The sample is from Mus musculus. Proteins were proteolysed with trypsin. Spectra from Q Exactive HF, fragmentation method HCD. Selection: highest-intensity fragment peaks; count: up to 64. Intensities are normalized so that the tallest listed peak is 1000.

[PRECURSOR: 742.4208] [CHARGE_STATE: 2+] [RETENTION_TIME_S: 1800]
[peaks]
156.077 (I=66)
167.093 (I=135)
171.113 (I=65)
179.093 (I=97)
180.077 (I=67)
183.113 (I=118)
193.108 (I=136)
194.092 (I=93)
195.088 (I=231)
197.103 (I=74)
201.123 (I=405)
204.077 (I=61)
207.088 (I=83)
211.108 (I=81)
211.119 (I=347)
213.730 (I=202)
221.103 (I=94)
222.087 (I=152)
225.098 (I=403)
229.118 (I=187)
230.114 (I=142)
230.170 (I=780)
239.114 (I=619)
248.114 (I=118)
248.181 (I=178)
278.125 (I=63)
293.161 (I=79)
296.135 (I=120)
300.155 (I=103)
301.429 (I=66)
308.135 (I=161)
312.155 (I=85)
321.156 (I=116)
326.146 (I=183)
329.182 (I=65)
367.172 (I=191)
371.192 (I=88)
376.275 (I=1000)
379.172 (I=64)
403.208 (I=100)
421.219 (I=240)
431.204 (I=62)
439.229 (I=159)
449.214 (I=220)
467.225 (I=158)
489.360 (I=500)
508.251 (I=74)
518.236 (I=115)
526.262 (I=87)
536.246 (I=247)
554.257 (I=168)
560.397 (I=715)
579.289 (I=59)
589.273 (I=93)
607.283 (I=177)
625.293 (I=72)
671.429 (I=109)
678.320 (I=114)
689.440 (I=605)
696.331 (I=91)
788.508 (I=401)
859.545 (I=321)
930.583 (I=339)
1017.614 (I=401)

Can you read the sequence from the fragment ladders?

Precursor (2+) at m/z 742.4208: neutral mass 1482.827 Da.

For the y series, read from the C-terminus and start from water plus a proton (19.018):
y1 376.275: +357.257 = K(+229.16)
y2 489.360: +113.085 = L/I
y3 560.397: +71.037 = A
y4 689.440: +129.043 = E
y5 788.508: +99.068 = V
y6 859.545: +71.037 = A
y7 930.583: +71.038 = A
y8 1017.614: +87.031 = S
The gap from the last y ion to the whole peptide (MH+) is 466.22, which corresponds to a stretch that the mass alone does not identify

Stepping through the b ions from the N-terminus, beginning from a proton (1.007):
b2 229.118: +228.111 = a gap (could be D + L/I, or E + V, or M + P, in either order)
b4 467.225: +238.107 = a gap (could be H + T, in either order)
b5 554.257: +87.032 = S
b6 625.293: +71.036 = A
b7 696.331: +71.038 = A

Together the steps give (228.111 Da)(238.107 Da)SAAVEALK(tmt), with each open stretch written as its mass. Any L could be I.

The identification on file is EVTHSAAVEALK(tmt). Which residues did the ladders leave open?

EV accounts for the 228.111 gap (calc. 228.111).
TH accounts for the 238.107 gap (calc. 238.107).
Its calculated mass is 1482.824 Da, and the precursor gives 1482.827.

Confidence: 0.99
Ion assignments: 376.275: y(1)+ +K(tmt), 489.360: y(2)+ +L, 560.397: y(3)+ +A, 689.440: y(4)+ +E, 788.508: y(5)+ +V, 859.545: y(6)+ +A, 930.583: y(7)+ +A, 1017.614: y(8)+ +S, 229.118: b(2)+ +EV, 467.225: b(4)+ +TH, 554.257: b(5)+ +S, 625.293: b(6)+ +A, 696.331: b(7)+ +A, 671.429: y(4)-H2O+, 211.108: b(2)-H2O+, 312.155: b(3)-H2O+, 449.214: b(4)-H2O+, 536.246: b(5)-H2O+, 607.283: b(6)-H2O+, 678.320: b(7)-H2O+, 201.123: a(2)+, 439.229: a(4)+, 526.262: a(5)+, 171.113: int AV, 197.103: int HS-CO, 207.088: int HS-H2O, 211.119: int TH-CO, 221.103: int TH-H2O, 225.098: int HS, 230.114: int SAA, 239.114: int TH, 278.125: int HSA-H2O, 296.135: int HSA, 300.155: int AVE, 308.135: int THS-H2O, 326.146: int THS, 329.182: int SAAV, 367.172: int HSAA, 371.192: int AAVE, 230.170: whole tag